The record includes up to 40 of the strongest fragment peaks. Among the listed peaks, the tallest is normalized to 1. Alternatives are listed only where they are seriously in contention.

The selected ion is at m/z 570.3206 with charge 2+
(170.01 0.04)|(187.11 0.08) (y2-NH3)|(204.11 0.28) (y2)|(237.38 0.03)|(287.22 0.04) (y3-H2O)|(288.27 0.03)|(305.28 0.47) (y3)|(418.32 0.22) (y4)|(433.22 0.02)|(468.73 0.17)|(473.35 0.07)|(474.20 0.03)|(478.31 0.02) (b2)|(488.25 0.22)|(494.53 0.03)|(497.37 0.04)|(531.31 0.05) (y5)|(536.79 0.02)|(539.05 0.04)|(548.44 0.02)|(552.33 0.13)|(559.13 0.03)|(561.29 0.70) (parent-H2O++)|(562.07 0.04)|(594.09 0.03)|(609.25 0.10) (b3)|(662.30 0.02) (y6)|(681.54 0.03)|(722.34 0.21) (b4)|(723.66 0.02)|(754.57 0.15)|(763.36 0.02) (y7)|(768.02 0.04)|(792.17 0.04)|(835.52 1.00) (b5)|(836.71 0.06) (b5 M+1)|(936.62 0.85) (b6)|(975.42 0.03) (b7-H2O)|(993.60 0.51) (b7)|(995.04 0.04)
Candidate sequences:
1. (tmt)-FTMLLTGQ | high, 99%
Monoisotopic mass: 1138.6259 Da | Precursor mass error: +0.6 ppm | Share of listed intensity explained: 78% | Backbone bonds with an ion: 7 of 7 | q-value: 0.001 | Protein match: Lysine--tRNA ligase (PAPYR_3512, A0ABQ8UMQ7) | Position in protein: 568-575 | Specificity: one end was not made by the enzyme | Order not shown by the fragments: none

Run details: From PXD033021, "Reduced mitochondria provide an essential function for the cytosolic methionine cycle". Taxonomy: Paratrimastix pyriformis. Recorded for this sample: material: cells; tmt channels: differential centrifugation subcellular fractions (LOPIT). Proteolysis: trypsin. Instrument = Orbitrap Fusion; fragmentation = CID. Expect fragment mass errors of up to 0.5 m/z.